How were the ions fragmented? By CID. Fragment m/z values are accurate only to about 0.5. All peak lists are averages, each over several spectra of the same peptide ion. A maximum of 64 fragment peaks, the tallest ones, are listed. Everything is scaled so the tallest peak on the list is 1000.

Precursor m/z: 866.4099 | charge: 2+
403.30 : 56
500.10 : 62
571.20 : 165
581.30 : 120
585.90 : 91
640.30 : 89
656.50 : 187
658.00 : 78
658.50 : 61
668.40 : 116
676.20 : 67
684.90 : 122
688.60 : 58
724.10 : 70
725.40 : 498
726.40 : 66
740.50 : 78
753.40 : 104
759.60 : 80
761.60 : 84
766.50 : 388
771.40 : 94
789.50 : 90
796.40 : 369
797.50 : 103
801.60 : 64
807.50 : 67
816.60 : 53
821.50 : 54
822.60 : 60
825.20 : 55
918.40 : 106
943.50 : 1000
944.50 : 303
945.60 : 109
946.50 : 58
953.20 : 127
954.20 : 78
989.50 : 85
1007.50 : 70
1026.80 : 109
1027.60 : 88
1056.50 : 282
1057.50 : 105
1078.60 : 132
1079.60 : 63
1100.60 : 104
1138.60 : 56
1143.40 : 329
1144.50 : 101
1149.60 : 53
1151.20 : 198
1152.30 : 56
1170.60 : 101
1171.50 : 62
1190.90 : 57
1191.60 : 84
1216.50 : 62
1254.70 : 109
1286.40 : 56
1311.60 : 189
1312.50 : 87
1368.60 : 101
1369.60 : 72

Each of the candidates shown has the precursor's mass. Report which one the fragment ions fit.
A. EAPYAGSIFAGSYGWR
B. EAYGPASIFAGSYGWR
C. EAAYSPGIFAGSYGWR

Option B.

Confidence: high, 99%
Marked peaks:
403.30 → b_4-H2O
500.10 → b_5-H2O
571.20 → b_6-H2O
581.30 → y_4
656.50 → y_12^2
668.40 → y_5
684.90 → y_13^2
725.40 → y_6
726.40 → y_6 13C
766.50 → y_14^2
771.40 → b_8-H2O
789.50 → b_8
796.40 → y_7
797.50 → y_7 13C
918.40 → b_9-H2O
943.50 → y_8
944.50 → y_8 13C
989.50 → b_10-H2O
1007.50 → b_10
1056.50 → y_9
1057.50 → y_9 13C
1143.40 → y_10
1144.50 → y_10 13C
1311.60 → y_12
1312.50 → y_12 13C
1368.60 → y_13
1369.60 → y_13 13C